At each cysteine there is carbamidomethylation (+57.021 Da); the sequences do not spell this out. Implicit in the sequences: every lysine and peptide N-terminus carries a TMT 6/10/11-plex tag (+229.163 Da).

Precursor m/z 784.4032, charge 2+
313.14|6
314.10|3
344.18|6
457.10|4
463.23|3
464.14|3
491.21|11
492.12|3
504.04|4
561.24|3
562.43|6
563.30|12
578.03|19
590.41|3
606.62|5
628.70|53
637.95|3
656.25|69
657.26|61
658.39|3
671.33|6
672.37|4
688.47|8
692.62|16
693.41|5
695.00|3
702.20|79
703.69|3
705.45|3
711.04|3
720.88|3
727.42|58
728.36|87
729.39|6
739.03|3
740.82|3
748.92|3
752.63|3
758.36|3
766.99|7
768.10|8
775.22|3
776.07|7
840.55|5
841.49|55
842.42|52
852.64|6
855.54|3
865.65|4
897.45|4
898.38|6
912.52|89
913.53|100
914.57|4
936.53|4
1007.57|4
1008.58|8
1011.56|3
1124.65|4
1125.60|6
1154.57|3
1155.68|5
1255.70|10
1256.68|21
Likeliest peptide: AQELGLAPDMFF, firm, 99%
Modified residues: only the fixed ones | Elemental formula: C70[13C]4H111N14[15N]O20S | Calculated mass: 1566.7955 Da | Error: -2.3 ppm | Cleavages seen: 6 of 11 | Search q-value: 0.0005 | Observed mass: 1566.792 Da
Marked peaks: [(313.14, "y_2"), (656.25, "y_5"), (727.42, "y_6"), (897.45, "y_8"), (671.33, "b_4"), (728.36, "b_5"), (841.49, "b_6"), (912.52, "b_7"), (1124.65, "b_9"), (1255.70, "b_10"), (729.39, "b_5 iso1")]

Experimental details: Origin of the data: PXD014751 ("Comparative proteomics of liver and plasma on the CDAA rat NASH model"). The sample was obtained from Rattus norvegicus. The sample: strain: Han Wistar (RjHan:WI); time: 12 weeks on diet; diet: CDAA and CSAA animals mixed in one TMT plex. The protease used was trypsin. Instrument and fragmentation method: Orbitrap Fusion Lumos, CID. Fragment m/z values are accurate only to about 0.5.